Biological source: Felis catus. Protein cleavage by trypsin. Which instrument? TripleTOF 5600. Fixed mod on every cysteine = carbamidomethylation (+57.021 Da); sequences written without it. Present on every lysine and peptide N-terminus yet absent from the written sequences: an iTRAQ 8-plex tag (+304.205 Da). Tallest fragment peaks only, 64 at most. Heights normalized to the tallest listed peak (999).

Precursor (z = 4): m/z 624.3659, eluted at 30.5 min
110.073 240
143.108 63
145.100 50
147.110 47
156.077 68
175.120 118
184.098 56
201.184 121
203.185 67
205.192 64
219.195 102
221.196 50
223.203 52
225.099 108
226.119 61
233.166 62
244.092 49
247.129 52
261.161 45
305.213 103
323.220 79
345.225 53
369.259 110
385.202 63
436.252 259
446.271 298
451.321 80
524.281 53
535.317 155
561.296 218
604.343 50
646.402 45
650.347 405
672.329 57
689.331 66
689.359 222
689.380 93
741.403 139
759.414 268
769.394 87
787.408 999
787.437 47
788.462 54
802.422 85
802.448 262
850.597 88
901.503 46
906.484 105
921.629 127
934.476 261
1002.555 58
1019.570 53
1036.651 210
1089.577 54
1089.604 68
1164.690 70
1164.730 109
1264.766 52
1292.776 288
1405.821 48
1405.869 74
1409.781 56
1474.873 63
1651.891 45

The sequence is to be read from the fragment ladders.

The precursor sits at m/z 624.3659 with charge 4+, so the neutral mass is 2493.434 Da.

Starting from water plus a proton (19.018), the y series reads from the C-terminus:
y1 175.120: +156.102 = R
y3 345.225: +170.105 = a gap, perhaps A + V, or G + L/I
y4 446.271: +101.046 = T
y5 561.296: +115.025 = D
y6 689.359: +128.063 = Q
y7 802.448: +113.089 = L/I
y8 901.503: +99.055 = V
y9 1002.555: +101.052 = T
y10 1089.577: +87.022 = S
Difference between MH+ and the last y ion: 1404.86 = a gap of unknown composition

b ions: N-terminus first, starting mass one proton (1.007):
b2 850.597: +849.590 = a gap, perhaps K(+304.21) + L/I, after taking off the terminal +304.21
b3 921.629: +71.032 = A
b4 1036.651: +115.022 = D
b6 1292.776: +256.125 = a gap consistent with Q + Q
b7 1405.869: +113.093 = L/I

So far the sequence reads <849.590>AD<256.125>LSTVLQDT<170.105>R, with masses in place of the unread parts. Each L may be isoleucine.

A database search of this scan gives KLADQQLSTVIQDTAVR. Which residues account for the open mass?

Gap 849.590 -> (itraq8)-K(itraq8)L (849.590)
Gap 256.125 -> QQ (256.117)
Gap 170.105 -> AV (170.106)
Peptide mass: 2493.438 Da (calculated).

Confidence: confident, 99%
Assignments: 175.120 = y1+; 244.092 = int. DQ; 305.213 = whole tag; 345.225 = y3+; 369.259 = b1++; 446.271 = y4+; 561.296 = y5+; 672.329 = y6-NH3+; 689.359 = y6+; 787.408 = y14++; 788.462 = b9-H2O++; 802.448 = y7+; 850.597 = b2+; 901.503 = y8+; 921.629 = b3+; 1002.555 = y9+; 1036.651 = b4+; 1089.577 = y10+; 1164.730 = b5+; 1292.776 = b6+; 1405.869 = b7+; 1474.873 = b8-H2O+